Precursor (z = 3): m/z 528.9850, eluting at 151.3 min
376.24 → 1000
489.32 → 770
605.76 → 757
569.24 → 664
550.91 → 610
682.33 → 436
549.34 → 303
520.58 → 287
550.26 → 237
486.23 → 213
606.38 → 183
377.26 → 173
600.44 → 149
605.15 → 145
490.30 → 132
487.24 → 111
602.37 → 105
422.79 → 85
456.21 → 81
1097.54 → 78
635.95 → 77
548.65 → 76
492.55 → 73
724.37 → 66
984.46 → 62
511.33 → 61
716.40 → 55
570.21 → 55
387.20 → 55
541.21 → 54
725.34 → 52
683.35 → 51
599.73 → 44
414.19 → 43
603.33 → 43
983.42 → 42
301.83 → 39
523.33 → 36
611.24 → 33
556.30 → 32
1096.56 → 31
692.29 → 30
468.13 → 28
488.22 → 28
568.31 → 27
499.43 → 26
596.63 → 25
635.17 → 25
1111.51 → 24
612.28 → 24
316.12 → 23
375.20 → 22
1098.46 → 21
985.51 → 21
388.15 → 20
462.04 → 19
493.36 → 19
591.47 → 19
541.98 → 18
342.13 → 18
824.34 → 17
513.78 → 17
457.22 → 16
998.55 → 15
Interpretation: SDLAVPSELALLK(+229.16) (90%)
Modified residues: a TMT 6/10/11-plex tag on K13
Elemental formula: C69[13C]4H126N15[15N]O22
Calculated mass: 1583.9337 Da
Precursor mass error: -0.3 ppm
Bond coverage: 6 of 12
Neutral mass: 1583.933 Da
Residues the ladder does not order: S1-L3, P6-A10
Explained peaks: y1 376.24 | y2 489.32 | y3 602.37 | b3 316.12 | b4 387.20 | b5 486.23 | b10 983.42 | b11 1096.56 | b12^2+ 605.76 | b5-H2O 468.13 | y1 13C 377.26 | b4 13C 388.15 | y2 13C 490.30 | y3 13C 603.33

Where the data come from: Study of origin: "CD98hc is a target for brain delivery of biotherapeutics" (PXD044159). Source species: Homo sapiens. Digestion of the proteins employed trypsin. Spectra were recorded on Orbitrap Fusion using CID fragmentation. Fragment tolerance: 0.5 m/z.